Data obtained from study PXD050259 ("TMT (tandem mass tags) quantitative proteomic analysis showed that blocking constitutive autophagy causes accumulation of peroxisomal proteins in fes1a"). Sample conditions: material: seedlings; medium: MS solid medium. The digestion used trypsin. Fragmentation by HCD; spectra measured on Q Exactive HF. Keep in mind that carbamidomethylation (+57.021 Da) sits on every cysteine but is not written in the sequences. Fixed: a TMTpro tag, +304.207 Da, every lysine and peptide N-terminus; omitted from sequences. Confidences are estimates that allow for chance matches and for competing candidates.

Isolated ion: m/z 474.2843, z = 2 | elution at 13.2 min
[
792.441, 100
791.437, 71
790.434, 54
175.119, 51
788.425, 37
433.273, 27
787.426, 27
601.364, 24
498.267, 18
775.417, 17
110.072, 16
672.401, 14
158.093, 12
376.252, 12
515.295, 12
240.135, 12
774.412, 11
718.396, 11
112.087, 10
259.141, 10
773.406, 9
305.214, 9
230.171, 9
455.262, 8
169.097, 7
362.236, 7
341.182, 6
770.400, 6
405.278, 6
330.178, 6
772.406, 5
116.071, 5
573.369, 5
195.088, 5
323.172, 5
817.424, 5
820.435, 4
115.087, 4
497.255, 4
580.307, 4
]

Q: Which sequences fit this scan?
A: GAPAATR
Est. probability: 99%

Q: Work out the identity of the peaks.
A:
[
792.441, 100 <none>
791.437, 71 <none>
790.434, 54 <none>
175.119, 51 <y1>
788.425, 37 <none>
433.273, 27 <b2>
787.426, 27 <none>
601.364, 24 <b4>
498.267, 18 <y5-NH3>
775.417, 17 <none>
110.072, 16 <none>
672.401, 14 <b5>
158.093, 12 <y1-NH3>
376.252, 12 <none>
515.295, 12 <y5>
240.135, 12 <int. APA>
774.412, 11 <none>
718.396, 11 <none>
112.087, 10 <Imm-R-NH3>
259.141, 10 <y2-NH3>
773.406, 9 <none>
305.214, 9 <cleaved tag>
230.171, 9 <none>
455.262, 8 <none>
169.097, 7 <none>
362.236, 7 <b1>
341.182, 6 <int. PAAT>
770.400, 6 <none>
405.278, 6 <a2>
330.178, 6 <y3-NH3>
772.406, 5 <none>
116.071, 5 <none>
573.369, 5 <a4>
195.088, 5 <none>
323.172, 5 <none>
817.424, 5 <none>
820.435, 4 <none>
115.087, 4 <none>
497.255, 4 <none>
580.307, 4 <none>
]

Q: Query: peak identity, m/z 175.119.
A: m/z 175.119 is identified as y1, representing the last residue (R), charge 1+.

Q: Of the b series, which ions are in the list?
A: b1, b2, b4 and b5.